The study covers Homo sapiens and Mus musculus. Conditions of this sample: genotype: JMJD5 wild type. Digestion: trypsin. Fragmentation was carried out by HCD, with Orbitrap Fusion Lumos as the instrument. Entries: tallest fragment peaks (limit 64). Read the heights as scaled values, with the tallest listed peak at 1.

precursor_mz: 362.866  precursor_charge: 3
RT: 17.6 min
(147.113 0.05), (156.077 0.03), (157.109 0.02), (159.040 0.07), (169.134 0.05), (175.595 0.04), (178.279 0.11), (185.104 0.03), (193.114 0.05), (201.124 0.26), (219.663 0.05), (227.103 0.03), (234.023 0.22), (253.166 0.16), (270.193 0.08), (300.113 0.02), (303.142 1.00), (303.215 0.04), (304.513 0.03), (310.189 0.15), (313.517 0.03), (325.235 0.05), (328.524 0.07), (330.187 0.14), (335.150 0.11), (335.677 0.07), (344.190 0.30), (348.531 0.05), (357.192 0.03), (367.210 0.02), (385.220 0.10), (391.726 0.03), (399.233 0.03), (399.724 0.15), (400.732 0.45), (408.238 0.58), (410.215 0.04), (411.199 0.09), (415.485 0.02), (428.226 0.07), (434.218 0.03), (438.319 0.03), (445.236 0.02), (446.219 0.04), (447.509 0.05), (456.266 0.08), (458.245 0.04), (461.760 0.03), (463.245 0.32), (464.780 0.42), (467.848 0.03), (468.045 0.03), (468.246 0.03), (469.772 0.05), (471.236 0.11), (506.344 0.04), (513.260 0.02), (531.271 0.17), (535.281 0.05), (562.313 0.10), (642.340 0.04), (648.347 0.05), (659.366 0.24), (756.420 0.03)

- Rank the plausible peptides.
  {"(+43.01)-DIRPVC(+57.02)RK": "probable"}

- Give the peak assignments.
  408.238	y6^2
464.780	y7^2
463.245	y3
659.366	y5
399.724	y6-NH3^2
310.189	y7^3
330.187	y5^2
562.313	y4
411.199	b3-NH3
456.266	y7-NH3^2
159.040	b1
428.226	b3
147.113	y1
410.215	b3-H2O
642.340	y5-NH3
446.219	y3-NH3
303.215	y2
357.192	precursor-NH3^3
445.236	y3-H2O
513.260	int. RPVC(+57.02)